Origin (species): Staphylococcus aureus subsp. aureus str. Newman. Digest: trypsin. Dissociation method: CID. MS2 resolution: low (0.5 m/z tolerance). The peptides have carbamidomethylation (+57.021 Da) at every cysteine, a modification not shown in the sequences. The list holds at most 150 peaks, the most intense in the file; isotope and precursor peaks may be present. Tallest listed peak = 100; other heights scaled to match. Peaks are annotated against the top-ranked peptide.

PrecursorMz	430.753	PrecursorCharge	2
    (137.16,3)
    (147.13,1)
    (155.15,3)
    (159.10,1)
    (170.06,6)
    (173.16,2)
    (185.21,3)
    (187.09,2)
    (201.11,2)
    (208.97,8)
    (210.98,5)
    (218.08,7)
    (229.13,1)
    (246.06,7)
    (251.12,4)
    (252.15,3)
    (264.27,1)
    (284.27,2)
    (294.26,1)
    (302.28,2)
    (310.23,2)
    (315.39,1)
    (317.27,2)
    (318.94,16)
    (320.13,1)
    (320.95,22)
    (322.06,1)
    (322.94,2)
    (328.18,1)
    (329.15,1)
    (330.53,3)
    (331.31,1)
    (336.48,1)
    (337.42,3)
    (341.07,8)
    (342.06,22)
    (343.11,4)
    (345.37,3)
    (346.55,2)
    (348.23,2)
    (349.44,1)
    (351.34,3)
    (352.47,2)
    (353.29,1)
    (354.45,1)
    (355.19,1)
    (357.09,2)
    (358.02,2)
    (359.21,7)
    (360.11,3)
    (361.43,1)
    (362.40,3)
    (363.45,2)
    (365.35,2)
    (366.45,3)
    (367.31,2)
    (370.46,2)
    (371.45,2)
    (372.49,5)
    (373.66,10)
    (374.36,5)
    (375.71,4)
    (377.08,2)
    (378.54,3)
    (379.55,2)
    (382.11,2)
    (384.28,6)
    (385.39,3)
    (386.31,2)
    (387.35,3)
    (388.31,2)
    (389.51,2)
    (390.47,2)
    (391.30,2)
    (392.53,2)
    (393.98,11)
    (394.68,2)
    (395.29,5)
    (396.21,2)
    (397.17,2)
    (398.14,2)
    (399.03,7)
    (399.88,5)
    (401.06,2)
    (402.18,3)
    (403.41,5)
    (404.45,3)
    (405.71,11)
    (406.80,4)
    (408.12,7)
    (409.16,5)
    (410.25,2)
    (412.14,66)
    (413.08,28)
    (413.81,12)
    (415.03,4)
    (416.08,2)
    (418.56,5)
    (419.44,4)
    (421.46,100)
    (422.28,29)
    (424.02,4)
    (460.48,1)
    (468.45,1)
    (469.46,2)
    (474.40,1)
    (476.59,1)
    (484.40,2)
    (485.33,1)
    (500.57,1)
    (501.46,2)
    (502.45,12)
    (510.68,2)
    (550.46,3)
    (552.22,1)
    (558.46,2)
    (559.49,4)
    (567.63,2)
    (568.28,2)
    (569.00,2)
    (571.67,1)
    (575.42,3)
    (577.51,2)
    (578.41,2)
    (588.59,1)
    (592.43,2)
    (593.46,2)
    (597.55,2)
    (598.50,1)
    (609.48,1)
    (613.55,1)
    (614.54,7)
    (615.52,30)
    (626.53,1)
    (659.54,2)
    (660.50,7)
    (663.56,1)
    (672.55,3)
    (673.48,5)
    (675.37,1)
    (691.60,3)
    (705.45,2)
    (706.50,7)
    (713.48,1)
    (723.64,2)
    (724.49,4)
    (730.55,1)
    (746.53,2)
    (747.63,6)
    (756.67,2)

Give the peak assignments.
  155.15 y1 +K[+8.0142]
  502.45 y4 +NK[+8.0142]P
  615.52 y5 +I
  746.53 y6 +M
  373.66 y6++
  359.21 b3 +NMI
  706.50 b6 +NK[+8.0142]P
  137.16 y1-H2O
  592.43 b5-NH3
  421.46 parent-H2O++

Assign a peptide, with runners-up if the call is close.
NMINK[+8.0142]PK[+8.0142] - 0.98

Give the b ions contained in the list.
b3 and b6.